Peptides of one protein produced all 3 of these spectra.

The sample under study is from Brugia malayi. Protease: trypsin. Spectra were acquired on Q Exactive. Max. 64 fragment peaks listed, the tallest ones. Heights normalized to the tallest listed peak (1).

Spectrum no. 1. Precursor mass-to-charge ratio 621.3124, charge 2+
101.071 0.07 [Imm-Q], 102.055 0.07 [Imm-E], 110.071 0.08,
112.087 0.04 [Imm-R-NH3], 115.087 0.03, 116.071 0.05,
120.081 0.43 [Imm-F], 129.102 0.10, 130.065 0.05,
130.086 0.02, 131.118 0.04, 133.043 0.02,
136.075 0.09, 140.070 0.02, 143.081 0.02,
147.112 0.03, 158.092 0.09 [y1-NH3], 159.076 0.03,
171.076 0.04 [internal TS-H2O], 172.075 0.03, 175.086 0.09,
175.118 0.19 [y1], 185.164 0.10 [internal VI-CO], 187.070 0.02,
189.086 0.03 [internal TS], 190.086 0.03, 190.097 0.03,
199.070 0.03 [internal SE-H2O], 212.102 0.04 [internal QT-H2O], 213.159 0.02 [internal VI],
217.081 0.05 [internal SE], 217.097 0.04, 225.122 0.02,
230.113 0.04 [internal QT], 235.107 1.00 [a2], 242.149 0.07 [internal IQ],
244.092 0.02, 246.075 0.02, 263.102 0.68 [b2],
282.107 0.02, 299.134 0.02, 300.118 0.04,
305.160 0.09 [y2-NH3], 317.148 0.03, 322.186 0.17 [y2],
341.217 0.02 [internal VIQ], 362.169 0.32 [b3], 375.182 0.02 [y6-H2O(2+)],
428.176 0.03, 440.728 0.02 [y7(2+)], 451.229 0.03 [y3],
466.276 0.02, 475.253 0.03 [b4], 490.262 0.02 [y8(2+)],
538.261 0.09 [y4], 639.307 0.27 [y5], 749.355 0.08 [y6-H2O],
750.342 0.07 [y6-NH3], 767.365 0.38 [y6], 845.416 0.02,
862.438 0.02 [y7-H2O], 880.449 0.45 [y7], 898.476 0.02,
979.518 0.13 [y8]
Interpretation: DFVIQTSEFR, probability 0.99

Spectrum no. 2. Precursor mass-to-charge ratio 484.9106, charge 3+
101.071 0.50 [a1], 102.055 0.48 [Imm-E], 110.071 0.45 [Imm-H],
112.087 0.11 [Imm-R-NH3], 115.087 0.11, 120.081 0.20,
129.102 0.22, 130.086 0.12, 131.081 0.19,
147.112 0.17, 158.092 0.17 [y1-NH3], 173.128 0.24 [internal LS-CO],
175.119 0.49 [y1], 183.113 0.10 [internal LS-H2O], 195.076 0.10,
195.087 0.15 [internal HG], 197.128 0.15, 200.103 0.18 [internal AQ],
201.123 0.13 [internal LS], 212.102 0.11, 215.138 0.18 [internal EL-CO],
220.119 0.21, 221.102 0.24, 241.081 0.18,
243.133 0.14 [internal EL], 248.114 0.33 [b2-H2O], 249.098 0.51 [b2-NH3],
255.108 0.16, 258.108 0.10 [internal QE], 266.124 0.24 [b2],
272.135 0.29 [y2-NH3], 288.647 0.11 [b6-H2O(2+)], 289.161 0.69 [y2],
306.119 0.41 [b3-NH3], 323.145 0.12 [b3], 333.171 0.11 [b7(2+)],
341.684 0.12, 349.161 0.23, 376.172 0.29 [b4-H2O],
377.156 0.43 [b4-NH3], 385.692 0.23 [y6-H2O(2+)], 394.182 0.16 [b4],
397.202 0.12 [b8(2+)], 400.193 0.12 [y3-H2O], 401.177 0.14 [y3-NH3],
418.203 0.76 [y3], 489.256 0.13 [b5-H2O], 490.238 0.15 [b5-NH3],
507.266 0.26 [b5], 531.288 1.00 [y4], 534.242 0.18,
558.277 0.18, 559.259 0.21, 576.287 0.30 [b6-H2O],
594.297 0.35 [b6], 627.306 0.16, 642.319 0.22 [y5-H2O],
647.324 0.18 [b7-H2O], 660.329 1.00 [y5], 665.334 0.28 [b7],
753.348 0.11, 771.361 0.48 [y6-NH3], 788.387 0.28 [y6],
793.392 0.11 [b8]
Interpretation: QHGALSAQELENR, probability 0.99

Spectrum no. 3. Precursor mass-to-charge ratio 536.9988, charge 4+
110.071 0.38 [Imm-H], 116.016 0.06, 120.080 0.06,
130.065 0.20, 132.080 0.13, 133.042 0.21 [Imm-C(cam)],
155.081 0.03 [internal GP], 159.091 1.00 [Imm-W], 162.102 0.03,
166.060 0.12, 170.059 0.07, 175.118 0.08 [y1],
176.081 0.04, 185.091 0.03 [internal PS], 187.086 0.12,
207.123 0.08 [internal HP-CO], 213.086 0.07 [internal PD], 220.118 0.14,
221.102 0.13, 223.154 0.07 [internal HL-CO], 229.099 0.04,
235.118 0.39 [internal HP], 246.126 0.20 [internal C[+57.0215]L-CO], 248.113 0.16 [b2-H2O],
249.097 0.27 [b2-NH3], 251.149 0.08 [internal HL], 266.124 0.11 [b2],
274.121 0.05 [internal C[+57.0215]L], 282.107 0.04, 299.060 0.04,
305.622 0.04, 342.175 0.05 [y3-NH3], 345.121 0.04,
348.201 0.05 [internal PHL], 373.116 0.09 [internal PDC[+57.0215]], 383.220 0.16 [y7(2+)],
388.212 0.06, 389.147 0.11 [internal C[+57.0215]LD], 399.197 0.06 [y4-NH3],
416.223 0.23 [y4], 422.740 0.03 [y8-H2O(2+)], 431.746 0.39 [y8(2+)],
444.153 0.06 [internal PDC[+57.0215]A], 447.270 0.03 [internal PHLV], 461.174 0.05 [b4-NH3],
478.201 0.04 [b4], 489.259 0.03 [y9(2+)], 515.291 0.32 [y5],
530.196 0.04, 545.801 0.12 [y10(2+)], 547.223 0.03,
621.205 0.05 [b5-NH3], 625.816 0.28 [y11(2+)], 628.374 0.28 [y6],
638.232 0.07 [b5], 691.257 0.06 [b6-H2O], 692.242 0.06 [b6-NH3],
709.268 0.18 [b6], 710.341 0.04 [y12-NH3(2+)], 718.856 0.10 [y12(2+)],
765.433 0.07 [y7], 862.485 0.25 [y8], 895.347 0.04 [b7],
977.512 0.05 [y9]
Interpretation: QHPDC[+57.0215]AWC[+57.0215]LDPHLVGPSR, probability 0.99

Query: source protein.
EGF-like domain containing protein (Bm1972, A0A4E9EYU9).

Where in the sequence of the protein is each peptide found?
QHPDCAWCLDPHLVGPSR (42-59), DFVIQTSEFR (137-146), QHGALSAQELENR (260-272).

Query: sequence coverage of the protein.
Coverage = 41/516 residues = 8%.